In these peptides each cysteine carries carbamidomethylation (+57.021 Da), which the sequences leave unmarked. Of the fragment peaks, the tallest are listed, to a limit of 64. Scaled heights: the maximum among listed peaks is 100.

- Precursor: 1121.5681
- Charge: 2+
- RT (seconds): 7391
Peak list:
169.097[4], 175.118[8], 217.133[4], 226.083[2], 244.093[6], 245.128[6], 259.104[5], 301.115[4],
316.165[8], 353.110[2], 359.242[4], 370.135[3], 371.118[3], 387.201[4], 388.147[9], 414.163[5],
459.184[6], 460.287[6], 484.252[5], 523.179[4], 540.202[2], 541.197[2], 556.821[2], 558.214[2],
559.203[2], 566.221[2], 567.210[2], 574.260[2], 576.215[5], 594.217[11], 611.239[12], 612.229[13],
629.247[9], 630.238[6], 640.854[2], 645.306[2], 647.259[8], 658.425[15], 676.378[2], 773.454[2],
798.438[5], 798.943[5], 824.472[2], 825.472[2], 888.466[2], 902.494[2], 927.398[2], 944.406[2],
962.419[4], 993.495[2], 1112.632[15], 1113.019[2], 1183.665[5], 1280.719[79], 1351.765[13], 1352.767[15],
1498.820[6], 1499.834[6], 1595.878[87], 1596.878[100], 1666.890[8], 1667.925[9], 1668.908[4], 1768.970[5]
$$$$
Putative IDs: {"SGNESTAPFAPAPIEDVVTAIR": "firm"}
Theoretical neutral mass: 2241.1277 Da | Intensity explained: 83% | Cleavages seen: 15 of 21 | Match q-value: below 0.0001 | Source protein: Aminotransferase family protein (SPO1370, Q5LTP3) | Location: 109-130 | Species: Ruegeria pomeroyi | Stretches of unproven order: S1-N3, S5-T6, P13-I14, A20-I21
Fragment annotation:
| m/z | ion |
|---|---|
| 169.097 | internal AP |
| 175.118 | y1 |
| 217.133 | internal PF-CO |
| 226.083 | internal NE-H2O |
| 244.093 | internal NE |
| 245.128 | internal PF |
| 259.104 | b3 |
| 301.115 | internal GNE |
| 316.165 | internal APF |
| 359.242 | y3 |
| 370.135 | b4-H2O |
| 371.118 | b4-NH3 |
| 387.201 | internal APFA |
| 388.147 | b4 |
| 460.287 | y4 |
| 484.252 | internal PFAPA |
| 558.214 | b6-H2O |
| 559.203 | b6-NH3 |
| 576.215 | b6 |
| 629.247 | b7-H2O |
| 630.238 | b7-NH3 |
| 640.854 | y12++ |
| 647.259 | b7 |
| 658.425 | y6 |
| 676.378 | y13++ |
| 773.454 | y7 |
| 798.438 | y15++ |
| 798.943 | y15++ isotope |
| 902.494 | y8 |
| 944.406 | b10-H2O |
| 962.419 | b10 |
| 1112.632 | y10 |
| 1183.665 | y11 |
| 1280.719 | y12 |
| 1351.765 | y13 |
| 1352.767 | y13 isotope |
| 1498.820 | y14 |
| 1499.834 | y14 isotope |
| 1595.878 | y15 |
| 1596.878 | y15 isotope |
| 1666.890 | y16 |

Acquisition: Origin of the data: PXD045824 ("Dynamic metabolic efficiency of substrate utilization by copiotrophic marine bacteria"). The study covers Alteromonas macleodii and Ruegeria pomeroyi DSS-3. Conditions of this sample: strain: DSS-3; material: cells; medium: acetate. The protease used was trypsin. The mass spectrometer was Orbitrap Fusion.